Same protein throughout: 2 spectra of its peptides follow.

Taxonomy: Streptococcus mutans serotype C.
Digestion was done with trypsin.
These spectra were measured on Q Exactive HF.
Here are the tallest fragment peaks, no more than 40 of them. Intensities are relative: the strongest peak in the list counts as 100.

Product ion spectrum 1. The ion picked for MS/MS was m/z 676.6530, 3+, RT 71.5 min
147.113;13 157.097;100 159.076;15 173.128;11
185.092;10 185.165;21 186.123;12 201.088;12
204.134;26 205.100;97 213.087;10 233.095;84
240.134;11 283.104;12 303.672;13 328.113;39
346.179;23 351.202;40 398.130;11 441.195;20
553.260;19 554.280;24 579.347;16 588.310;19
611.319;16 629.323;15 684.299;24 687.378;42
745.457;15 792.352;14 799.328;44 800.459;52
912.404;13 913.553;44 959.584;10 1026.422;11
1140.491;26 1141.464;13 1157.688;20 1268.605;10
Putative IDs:
* TMLVDAEKNNIDMSDFGK	99%
Interpreted peaks:
205.100	a2
233.095	b2
799.328	y7
351.202	y3
1140.491	y10
204.134	y2
684.299	y6
346.179	b3
553.260	y5
792.352	y14++
147.113	y1
912.404	y8
201.088	internal AE
186.123	y2-H2O
Apparently also in the isolation window: DPDLLIVSQPTR (2+, m/z 677.37): b2 213.087, b3 328.113, b4 441.195, b5 554.280, y5 588.310, y6 687.378, y7 800.459

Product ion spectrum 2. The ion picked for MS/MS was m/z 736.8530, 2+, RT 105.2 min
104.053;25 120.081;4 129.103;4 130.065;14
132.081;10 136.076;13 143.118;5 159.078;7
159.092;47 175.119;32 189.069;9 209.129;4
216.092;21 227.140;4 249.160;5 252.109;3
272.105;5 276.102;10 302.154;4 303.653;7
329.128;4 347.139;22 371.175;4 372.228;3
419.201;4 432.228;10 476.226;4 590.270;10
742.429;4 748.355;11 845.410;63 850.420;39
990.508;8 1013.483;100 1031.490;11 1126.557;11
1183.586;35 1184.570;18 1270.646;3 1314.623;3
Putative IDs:
* ASMGIYIFNWDR	99%
Interpreted peaks:
1013.483	y7
159.092	imm. W
850.420	y6
1183.586	y9
175.119	y1
104.053	imm. M
347.139	b4
136.076	imm. Y
1126.557	y8
276.102	internal SMG
590.270	y4
189.069	internal MG
159.078	b2
272.105	b3-H2O
476.226	y3
302.154	internal MGI
120.081	imm. F
329.128	b4-H2O
1314.623	y10
Apparently also in the isolation window: DFRPLLM[Oxidation]TWWPSQETQR (3+, m/z 736.36): b3 419.201, b6 742.429, y6 748.355, y7 845.410, b8 990.508, y8 1031.490

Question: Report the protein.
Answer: Glucose-1-phosphate adenylyltransferase (glgC, Q8DT53).

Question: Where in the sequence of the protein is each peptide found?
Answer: ASMGIYIFNWDR (189-200), TMLVDAEKNNIDMSDFGK (203-220).

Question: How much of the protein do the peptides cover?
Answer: 30 of 379 amino acid residues (8%).